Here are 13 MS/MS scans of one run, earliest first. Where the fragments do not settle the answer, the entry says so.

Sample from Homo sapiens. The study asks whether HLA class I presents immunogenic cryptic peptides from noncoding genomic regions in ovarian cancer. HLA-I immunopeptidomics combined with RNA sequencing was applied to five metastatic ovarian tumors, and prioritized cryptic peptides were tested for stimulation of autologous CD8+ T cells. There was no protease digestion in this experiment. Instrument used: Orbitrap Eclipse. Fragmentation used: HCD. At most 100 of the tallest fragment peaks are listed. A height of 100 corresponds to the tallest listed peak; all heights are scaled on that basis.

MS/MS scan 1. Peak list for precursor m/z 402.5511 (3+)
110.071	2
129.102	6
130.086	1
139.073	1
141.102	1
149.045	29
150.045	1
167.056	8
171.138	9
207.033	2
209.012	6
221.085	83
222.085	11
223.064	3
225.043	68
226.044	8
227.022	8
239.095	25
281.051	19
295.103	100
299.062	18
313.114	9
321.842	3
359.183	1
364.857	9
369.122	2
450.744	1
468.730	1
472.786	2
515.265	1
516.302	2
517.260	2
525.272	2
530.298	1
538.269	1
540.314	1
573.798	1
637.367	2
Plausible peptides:
- RISSWRNSTV | 0.70
- other | 0.30
Annotation: b_7^2 at 450.744; y_8^2 at 468.730; y_9^2 at 525.272

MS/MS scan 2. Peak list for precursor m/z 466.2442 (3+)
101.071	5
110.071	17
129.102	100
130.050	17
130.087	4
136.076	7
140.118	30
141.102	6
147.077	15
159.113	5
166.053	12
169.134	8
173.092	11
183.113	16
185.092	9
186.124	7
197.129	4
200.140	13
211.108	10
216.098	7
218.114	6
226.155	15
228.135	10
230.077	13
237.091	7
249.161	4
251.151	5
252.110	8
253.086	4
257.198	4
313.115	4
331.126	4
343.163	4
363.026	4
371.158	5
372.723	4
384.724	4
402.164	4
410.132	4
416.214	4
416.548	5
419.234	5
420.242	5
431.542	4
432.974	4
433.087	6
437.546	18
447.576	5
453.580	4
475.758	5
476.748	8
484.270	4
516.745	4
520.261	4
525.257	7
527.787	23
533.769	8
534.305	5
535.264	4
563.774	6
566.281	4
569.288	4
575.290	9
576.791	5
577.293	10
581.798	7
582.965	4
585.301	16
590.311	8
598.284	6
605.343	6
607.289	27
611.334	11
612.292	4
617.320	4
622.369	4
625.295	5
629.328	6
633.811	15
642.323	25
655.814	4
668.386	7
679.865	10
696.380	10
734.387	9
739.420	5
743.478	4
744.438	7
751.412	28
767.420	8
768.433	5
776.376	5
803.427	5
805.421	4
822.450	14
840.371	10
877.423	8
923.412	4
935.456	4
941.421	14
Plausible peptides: not identified

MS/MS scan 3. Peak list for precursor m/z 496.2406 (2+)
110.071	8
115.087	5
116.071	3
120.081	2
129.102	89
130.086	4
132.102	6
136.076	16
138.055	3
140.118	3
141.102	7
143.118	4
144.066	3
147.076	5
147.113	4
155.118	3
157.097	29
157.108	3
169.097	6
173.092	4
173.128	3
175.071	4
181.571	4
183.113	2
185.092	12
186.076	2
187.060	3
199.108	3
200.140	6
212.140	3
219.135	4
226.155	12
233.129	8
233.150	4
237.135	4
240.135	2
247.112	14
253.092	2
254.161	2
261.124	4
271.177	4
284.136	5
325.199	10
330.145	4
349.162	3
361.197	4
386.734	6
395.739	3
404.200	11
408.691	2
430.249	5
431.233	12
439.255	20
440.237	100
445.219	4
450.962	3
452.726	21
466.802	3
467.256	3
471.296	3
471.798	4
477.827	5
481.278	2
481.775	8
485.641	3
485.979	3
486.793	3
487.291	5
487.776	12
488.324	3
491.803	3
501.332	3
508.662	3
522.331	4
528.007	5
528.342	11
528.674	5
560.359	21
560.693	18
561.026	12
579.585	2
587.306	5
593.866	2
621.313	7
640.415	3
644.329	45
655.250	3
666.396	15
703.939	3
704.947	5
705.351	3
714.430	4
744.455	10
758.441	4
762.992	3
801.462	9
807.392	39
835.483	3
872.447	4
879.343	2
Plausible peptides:
- SPYGFRHGA | 0.99
Modified residues: none
Chemical formula: C45H62N14O12
Explained intensity: 38%
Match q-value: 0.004
Annotation: imm(H) at 110.071; imm(F) at 120.081; imm(Y) at 136.076; y_2 at 147.076; a_2 at 157.097; b_2 at 185.092; y_3 at 284.136; b_3-18 at 330.145; int. GFR at 361.197; y_7^2 at 404.200; y_4 at 440.237; y_8^2 at 452.726; y_5 at 587.306; int. PYGFR at 621.313; y_6 at 644.329; y_7 at 807.392

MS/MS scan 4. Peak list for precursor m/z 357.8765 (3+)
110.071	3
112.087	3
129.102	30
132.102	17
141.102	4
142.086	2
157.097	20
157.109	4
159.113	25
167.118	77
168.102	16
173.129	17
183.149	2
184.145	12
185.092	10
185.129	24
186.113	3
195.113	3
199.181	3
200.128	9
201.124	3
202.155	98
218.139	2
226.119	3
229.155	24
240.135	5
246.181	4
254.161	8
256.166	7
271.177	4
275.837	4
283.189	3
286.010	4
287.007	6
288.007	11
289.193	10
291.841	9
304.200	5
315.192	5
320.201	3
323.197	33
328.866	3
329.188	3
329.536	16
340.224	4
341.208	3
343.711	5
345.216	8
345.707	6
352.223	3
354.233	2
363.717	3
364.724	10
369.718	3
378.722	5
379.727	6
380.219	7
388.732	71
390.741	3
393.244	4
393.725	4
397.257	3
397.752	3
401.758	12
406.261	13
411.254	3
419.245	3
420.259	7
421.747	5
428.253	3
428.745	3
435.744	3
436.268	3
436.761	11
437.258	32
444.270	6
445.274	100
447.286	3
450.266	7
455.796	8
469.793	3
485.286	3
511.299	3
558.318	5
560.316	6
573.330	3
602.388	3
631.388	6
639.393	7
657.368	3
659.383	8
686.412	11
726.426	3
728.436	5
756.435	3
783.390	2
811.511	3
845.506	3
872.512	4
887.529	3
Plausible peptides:
- KPREKSIVD | 0.65
- other | 0.35
Annotation: imm(R-17) at 112.087; b_5^2 at 320.201; b_6^2 at 363.717; b_7-18^2 at 411.254; b_7^2 at 420.259; b_8^2 at 469.793; b_4 at 511.299; b_5 at 639.393; b_6 at 726.426

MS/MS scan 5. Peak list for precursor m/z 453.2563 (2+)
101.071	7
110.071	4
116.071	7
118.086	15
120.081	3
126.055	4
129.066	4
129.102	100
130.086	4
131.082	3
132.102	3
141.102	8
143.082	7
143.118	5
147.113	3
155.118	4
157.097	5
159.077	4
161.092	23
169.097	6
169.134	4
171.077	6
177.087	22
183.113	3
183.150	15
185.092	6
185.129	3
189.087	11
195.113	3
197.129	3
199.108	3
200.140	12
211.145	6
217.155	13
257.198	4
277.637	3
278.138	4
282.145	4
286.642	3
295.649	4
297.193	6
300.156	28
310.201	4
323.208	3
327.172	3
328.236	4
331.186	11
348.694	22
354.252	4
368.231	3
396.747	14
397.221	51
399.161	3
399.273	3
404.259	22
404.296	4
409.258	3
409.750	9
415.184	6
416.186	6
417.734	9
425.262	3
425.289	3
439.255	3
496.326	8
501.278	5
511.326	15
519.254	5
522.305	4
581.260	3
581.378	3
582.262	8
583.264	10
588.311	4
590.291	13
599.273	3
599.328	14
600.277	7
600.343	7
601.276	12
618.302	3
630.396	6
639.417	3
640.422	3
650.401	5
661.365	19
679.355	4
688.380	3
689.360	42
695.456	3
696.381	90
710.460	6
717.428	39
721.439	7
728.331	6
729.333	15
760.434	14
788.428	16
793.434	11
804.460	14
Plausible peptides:
- TSSSRAVVV | 0.98
Modified residues: none
Chemical formula: C37H68N12O14
Explained intensity: 24%
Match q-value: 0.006
Annotation: y_1 at 118.086; a_2 at 161.092; b_2-18 at 171.077; b_2 at 189.087; y_2 at 217.155; b_6-18^2 at 286.642; b_6^2 at 295.649; b_5 at 519.254; b_6 at 590.291; y_6 at 630.396; a_7 at 661.365; b_7 at 689.360; y_7 at 717.428; a_8 at 760.434; b_8 at 788.428; y_8 at 804.460

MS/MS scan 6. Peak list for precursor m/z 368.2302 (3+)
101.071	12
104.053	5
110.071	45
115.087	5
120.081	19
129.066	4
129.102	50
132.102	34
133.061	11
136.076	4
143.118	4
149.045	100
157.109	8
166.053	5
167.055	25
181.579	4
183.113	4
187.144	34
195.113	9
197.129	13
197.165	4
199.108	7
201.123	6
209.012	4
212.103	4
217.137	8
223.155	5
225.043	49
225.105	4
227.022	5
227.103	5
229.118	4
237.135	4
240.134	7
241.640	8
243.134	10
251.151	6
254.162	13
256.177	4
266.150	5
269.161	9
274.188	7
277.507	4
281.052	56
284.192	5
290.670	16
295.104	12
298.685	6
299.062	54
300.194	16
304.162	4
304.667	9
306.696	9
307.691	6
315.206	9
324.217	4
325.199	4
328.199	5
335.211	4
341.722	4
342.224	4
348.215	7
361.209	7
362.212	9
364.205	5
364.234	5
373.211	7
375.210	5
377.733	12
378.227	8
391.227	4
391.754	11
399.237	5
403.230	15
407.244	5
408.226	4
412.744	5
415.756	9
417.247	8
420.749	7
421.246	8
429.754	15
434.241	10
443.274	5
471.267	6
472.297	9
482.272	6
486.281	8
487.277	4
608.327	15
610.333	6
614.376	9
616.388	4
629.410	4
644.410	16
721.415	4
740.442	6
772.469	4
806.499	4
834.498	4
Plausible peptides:
- RSNKKMLLL | 0.75
- other | 0.25
Annotation: imm(M) at 104.053; y_1 at 132.102; b_5-18^2 at 298.685; b_5^2 at 307.691; b_6-18^2 at 364.205; b_6^2 at 373.211; b_7-18^2 at 420.749; b_7^2 at 429.754; b_4 at 486.281; b_5 at 614.376
Apparently also in the isolation window: RVQSHILHL (3+, m/z 368.22): b_2 at 256.177; y_2 at 269.161; b_4 at 471.267; b_5 at 608.327; b_6 at 721.415; b_7 at 834.498

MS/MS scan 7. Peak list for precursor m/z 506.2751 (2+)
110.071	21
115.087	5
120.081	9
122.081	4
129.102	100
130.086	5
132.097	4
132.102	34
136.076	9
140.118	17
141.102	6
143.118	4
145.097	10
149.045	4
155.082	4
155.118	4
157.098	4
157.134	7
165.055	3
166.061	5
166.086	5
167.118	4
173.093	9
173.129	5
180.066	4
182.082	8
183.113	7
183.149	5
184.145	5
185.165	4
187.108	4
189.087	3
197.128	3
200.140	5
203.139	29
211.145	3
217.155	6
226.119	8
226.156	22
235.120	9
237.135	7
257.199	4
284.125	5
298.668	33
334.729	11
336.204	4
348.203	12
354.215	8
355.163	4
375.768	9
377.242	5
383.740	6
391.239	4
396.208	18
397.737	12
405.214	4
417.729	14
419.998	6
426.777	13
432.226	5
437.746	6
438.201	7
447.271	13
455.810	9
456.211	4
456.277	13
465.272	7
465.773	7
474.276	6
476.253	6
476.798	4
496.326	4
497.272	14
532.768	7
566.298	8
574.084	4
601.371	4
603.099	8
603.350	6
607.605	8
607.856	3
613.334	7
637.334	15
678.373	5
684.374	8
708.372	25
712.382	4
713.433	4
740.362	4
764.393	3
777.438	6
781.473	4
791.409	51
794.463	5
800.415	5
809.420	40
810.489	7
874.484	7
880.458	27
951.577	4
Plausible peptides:
- KPQPDAATAL | 0.95
Modified residues: none
Chemical formula: C44H74N12O15
Explained intensity: 33%
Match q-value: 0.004
Annotation: y_1 at 132.102; y_2 at 203.139; b_2 at 226.156; int. PDA at 284.125; b_3-18 at 336.204; b_3 at 354.215; int. PDAA at 355.163; b_8-18^2 at 396.208; b_8^2 at 405.214; int. PQPD at 438.201; int. PDAAT at 456.211; p-18^2 at 497.272; b_5 at 566.298; b_6 at 637.334; b_7 at 708.372; b_8-18 at 791.409; b_8 at 809.420; b_9 at 880.458

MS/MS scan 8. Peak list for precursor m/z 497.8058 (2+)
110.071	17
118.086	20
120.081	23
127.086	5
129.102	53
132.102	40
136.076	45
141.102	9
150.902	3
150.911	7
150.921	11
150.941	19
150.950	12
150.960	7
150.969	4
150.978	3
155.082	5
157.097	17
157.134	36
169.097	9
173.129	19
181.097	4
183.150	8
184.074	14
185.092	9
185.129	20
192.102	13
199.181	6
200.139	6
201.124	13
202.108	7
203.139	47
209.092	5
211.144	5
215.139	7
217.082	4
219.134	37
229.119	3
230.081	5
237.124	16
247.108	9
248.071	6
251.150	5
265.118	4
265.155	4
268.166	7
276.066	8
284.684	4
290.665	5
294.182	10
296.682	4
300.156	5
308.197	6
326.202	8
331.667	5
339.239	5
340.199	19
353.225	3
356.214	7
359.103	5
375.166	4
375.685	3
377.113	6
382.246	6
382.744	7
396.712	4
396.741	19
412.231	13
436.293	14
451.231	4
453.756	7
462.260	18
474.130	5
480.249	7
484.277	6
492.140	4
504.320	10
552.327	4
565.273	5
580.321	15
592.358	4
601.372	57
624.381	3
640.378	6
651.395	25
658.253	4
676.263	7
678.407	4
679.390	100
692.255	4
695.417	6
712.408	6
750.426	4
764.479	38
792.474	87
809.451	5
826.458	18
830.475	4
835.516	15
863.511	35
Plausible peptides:
- SPARPAVLAL | 0.90
Modified residues: none
Chemical formula: C45H79N13O12
Explained intensity: 40%
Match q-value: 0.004
Annotation: y_1 at 132.102; a_2 at 157.097; b_2 at 185.092; y_2-18 at 185.129; y_2 at 203.139; int. PAV at 268.166; b_6^2 at 290.665; b_7^2 at 340.199; b_8^2 at 396.741; b_4 at 412.231; a_6 at 552.327; b_6 at 580.321; int. PARPAV at 592.358; a_7 at 651.395; b_7 at 679.390; a_8 at 764.479; b_8 at 792.474; a_9 at 835.516; b_9 at 863.511

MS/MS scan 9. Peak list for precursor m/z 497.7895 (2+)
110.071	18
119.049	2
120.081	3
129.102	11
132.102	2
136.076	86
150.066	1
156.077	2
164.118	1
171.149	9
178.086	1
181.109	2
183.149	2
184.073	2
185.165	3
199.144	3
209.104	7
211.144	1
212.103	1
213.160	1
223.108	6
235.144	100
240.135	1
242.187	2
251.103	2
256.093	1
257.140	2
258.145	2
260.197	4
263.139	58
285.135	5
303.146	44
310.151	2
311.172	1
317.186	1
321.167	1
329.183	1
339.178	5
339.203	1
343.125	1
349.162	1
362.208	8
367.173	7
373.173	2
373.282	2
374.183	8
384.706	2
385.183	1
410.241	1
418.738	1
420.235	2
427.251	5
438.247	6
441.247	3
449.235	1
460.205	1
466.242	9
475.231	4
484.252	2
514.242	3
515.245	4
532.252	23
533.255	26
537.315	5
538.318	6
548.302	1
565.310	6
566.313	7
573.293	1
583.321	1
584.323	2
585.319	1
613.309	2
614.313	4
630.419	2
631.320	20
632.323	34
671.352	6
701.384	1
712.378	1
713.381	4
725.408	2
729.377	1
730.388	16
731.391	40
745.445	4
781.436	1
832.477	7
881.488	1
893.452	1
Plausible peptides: no reliable match

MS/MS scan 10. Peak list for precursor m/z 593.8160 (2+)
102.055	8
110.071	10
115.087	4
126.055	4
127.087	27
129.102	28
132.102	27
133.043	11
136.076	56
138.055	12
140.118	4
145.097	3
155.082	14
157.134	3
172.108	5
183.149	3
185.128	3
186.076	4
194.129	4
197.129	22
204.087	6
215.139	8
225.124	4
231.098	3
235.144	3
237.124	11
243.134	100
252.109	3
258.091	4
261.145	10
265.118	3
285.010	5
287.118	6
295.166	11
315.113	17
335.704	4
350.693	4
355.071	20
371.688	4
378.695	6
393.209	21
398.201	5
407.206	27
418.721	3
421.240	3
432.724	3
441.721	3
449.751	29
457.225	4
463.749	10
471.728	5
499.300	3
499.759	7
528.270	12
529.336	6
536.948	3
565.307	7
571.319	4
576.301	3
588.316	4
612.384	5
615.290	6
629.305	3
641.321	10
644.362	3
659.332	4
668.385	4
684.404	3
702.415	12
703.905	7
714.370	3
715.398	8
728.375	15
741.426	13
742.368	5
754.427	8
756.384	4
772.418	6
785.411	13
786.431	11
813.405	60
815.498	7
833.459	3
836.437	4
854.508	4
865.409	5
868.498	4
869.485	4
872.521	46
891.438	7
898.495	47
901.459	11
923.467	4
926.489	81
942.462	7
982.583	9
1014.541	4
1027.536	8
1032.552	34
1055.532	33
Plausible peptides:
- GPGCGLRTAIEL | 0.50
- GGPCGLRTAIEL | 0.20
- other | 0.30
These differ by one swap of neighbours.
Annotation, assuming the first: imm(E) at 102.055; a_2 at 127.087; y_1 at 132.102; b_2 at 155.082; int. AI-28 at 157.134; int. AI at 185.128; y_2-18 at 243.134; int. PGC at 258.091; y_2 at 261.145; a_4 at 287.118; b_4 at 315.113; b_8^2 at 371.688; b_9-18^2 at 398.201; b_9^2 at 407.206; b_10^2 at 463.749; b_11^2 at 528.270; y_11^2 at 565.307; b_7 at 641.321; y_6-18 at 684.404; y_6 at 702.415; a_8 at 714.370; b_8 at 742.368; a_9 at 785.411; b_9 at 813.405; y_7 at 815.498; y_8-18 at 854.508; y_8 at 872.521; a_10 at 898.495; b_10 at 926.489; y_10-18 at 1014.541; a_11 at 1027.536; y_10 at 1032.552; b_11 at 1055.532

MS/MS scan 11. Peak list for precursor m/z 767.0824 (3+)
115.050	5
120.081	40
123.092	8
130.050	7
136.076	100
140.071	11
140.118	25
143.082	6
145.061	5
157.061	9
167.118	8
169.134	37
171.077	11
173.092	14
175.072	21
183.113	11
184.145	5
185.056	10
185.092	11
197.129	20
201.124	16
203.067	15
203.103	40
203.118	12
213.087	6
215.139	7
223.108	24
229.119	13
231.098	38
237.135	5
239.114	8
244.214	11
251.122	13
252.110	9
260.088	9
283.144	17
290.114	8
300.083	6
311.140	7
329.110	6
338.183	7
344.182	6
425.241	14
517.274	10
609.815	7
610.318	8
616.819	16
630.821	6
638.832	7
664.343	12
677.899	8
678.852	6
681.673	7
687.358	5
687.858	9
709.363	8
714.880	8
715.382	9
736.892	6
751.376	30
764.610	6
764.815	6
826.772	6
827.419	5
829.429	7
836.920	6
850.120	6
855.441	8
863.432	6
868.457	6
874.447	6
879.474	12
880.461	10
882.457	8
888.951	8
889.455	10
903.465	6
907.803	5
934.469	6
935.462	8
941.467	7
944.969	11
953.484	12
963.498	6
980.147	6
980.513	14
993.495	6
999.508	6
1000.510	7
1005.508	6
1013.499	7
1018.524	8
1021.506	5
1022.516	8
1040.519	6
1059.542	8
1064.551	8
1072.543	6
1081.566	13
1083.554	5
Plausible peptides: unassigned

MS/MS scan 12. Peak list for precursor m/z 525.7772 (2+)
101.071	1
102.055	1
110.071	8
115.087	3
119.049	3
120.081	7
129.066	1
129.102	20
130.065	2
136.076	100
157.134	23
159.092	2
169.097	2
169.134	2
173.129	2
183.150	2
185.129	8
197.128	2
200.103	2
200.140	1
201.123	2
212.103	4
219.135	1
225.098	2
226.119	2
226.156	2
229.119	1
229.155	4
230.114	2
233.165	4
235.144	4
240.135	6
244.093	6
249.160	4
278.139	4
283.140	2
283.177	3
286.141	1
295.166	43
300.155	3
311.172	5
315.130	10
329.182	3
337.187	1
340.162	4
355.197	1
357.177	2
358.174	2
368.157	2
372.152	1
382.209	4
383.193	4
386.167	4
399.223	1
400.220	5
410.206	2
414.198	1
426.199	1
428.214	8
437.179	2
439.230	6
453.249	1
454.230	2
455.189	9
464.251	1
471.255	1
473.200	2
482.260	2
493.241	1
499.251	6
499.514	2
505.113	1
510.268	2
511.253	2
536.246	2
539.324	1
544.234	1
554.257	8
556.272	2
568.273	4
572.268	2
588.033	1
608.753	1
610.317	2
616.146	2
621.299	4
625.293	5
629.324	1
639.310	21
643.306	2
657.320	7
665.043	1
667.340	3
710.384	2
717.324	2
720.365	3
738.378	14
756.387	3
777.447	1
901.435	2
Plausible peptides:
- ALDGAAGTVYL | 0.98
Modified residues: none
Chemical formula: C47H75N11O16
Explained intensity: 58%
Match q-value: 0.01
Annotation: int. GA-28 at 101.071; int. GA at 129.066; imm(Y) at 136.076; a_2 at 157.134; int. TV-28 at 173.129; b_2 at 185.129; int. GAA at 200.103; int. TV at 201.123; int. AGT-18 at 212.103; int. LD at 229.119; int. AGT at 230.114; int. DGA at 244.093; int. LDG at 286.141; y_2 at 295.166; b_3 at 300.155; int. DGAA at 315.130; a_4 at 329.182; b_4 at 357.177; a_5 at 400.220; b_5-18 at 410.206; b_5 at 428.214; a_6 at 471.255; b_6 at 499.251; b_7 at 556.272; a_8 at 629.324; b_8-18 at 639.310; b_8 at 657.320; b_9-18 at 738.378; b_9 at 756.387; b_10-18 at 901.435

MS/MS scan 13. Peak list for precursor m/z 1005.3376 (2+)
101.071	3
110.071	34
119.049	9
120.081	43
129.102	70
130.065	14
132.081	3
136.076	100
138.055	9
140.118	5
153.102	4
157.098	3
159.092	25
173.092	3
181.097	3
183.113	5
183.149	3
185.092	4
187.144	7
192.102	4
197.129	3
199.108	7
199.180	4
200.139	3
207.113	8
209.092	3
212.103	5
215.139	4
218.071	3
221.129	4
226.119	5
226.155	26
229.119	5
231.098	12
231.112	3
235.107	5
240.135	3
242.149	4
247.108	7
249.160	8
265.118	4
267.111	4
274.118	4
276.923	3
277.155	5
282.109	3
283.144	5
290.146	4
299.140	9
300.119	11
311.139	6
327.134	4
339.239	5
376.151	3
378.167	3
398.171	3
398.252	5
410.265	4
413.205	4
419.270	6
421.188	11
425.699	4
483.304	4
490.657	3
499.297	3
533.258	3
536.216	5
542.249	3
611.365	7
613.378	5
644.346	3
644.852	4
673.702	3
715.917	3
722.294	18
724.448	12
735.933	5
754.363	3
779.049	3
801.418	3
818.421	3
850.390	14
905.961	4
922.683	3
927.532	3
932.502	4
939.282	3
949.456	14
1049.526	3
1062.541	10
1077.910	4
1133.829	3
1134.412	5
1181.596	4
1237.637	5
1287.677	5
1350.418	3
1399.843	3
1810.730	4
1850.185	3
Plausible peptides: unidentified